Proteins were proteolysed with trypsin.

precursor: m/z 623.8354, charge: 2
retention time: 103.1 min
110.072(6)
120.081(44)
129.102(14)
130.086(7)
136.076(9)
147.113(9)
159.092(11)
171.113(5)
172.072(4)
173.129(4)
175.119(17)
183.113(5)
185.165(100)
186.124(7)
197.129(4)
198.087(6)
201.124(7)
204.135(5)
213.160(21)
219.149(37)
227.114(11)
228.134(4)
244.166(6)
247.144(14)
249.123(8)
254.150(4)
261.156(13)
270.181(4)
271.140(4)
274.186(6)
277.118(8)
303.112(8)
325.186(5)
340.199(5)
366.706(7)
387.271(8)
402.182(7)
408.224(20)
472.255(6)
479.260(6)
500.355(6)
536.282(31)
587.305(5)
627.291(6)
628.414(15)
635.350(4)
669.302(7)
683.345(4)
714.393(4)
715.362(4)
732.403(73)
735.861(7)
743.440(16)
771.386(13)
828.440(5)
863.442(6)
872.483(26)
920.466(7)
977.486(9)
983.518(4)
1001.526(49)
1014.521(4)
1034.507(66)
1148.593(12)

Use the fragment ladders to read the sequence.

The precursor is at m/z 623.8354, its charge is 2+, and its neutral mass is 1245.656 Da.

From a start of water plus a proton (19.018), the y ions read from the C-terminal end:
y1 147.113: +128.095 = K
y2 204.135: +57.022 = G
y3 261.156: +57.021 = G
y4 408.224: +147.068 = F
y5 479.260: +71.036 = A
y6 536.282: +57.022 = G
y7 635.350: +99.068 = V
y8 732.403: +97.053 = P
y9 863.442: +131.039 = M
y10 920.466: +57.024 = G
y11 977.486: +57.020 = G
y12 1034.507: +57.021 = G
Between the last y ion and the whole peptide (MH+): 212.16 = a mass that would fit L/I + V

Reading the b ions from the N-terminus, with a proton (1.007) as the start:
b2 213.160: +212.153 = a mass that would fit L/I + V
b3 270.181: +57.021 = G

Partial sequence: {212.153}GGGMPVGAFGGK.

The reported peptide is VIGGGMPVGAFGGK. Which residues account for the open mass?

Gap 212.153 -> VI (212.152)
Total: 1245.654 Da calculated, 1245.656 Da from the precursor.

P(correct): 99%
Marked peaks:
a2: 185.165
y8: 732.403
y12: 1034.507
immonium F: 120.081
y6: 536.282
b2: 213.160
y4: 408.224
y1-H2O: 129.102
y3: 261.156
y11: 977.486
y1: 147.113
internal GGGM: 303.112
y2-H2O: 186.124
y10: 920.466
y8^2: 366.706
y1-NH3: 130.086
internal PVGAF: 472.255
y5: 479.260
y9: 863.442
y2: 204.135
internal PVGA: 325.186
internal IG: 171.113
y7: 635.350
internal PVG: 254.150
internal GGG: 172.072
internal IGG: 228.134
b3: 270.181
internal PV: 197.129